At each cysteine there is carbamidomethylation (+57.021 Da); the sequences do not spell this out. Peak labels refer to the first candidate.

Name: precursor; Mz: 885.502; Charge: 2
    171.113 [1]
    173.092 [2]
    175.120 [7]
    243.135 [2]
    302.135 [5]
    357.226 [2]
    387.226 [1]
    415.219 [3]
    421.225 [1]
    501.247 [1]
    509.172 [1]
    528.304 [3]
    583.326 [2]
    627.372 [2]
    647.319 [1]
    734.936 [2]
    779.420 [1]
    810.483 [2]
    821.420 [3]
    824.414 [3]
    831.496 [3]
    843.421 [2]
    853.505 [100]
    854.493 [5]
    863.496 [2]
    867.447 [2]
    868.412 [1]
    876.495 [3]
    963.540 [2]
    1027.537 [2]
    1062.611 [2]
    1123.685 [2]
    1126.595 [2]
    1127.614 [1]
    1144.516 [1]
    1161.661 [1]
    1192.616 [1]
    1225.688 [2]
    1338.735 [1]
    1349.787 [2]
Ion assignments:
y1 +R 175.120
y3 +M[Oxidation]V 421.225
y5 +PE 647.319
y13++ 734.936
b2 +TA 173.092
b3 +E 302.135
b4 +I 415.219
b5 +L 528.304
b6 +V 627.372
b11 1123.685
b13 +PE 1349.787
y3-CH4SO 357.226
y7-NH3 843.421
y9-NH3 1027.537
a4 387.226
prec-CH4SO++ 853.505
prec-H2O++ 876.495
Call: TAEILVVAIGRPEM[Oxidation]VR (prob. 99%)
PTMs: oxidation on M14
Calculated monoisotopic mass: 1768.9869 Da
Explained intensity: 76%
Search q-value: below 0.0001
Measured neutral mass: 1768.989 Da
Order taken from the database: T1-A2, V7-R11, P12-E13, M14-V15

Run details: The sample was prepared from Bombyx mori. Recorded for this sample: material: whole animal; time: pupa, day 3 post-pupation; stage: pupa. The digest was prepared with trypsin. MS2 spectra: HCD, acquired on Orbitrap Exploris 480.